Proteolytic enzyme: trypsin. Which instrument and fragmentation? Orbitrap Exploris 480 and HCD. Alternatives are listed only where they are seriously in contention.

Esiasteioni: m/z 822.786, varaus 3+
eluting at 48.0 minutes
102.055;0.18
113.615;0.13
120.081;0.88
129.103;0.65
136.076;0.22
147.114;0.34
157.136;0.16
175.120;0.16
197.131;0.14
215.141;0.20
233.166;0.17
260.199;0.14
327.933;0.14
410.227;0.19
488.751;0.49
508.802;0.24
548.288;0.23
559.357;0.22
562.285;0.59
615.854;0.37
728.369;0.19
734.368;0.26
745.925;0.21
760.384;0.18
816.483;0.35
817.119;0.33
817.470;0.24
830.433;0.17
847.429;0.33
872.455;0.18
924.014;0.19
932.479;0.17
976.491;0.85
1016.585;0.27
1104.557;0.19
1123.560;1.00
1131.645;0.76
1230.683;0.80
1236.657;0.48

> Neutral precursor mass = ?
2465.336 Da, i.e. (m/z − 1.00728) × 3.

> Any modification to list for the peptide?
Negative.

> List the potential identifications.
FTTRNNIEFIVDSLEKVEALK, 99%

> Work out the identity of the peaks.
imm E at 102.055 | imm F at 120.081 | y1-H2O+ at 129.103 | y1+ at 147.114 | y2+ at 260.199 | b8++ at 488.751 | y9++ at 508.802 | y5+ at 559.357 | b9++ at 562.285 | y11++ at 615.854 | b6+ at 734.368 | y13++ at 745.925 | b13-H2O++ at 760.384 | y7+ at 816.483 | p-NH3+++ at 817.119 | b7-NH3+ at 830.433 | b7+ at 847.429 | y16++ at 924.014 | b8+ at 976.491 | y9+ at 1016.585 | b9+ at 1123.560 | y10+ at 1131.645 | y11+ at 1230.683 | b10+ at 1236.657

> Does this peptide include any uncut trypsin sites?
missed=2; after R4 and K16.

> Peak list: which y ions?
y1, y2, y5, y7, y9, y10, y11, y13 and y16.

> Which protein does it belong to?
Dissimilatory sulfite reductase beta subunit (SAMN02745219_00873, A0A1M6DA33, Desulfofundulus thermosubterraneus), residues 98 to 118.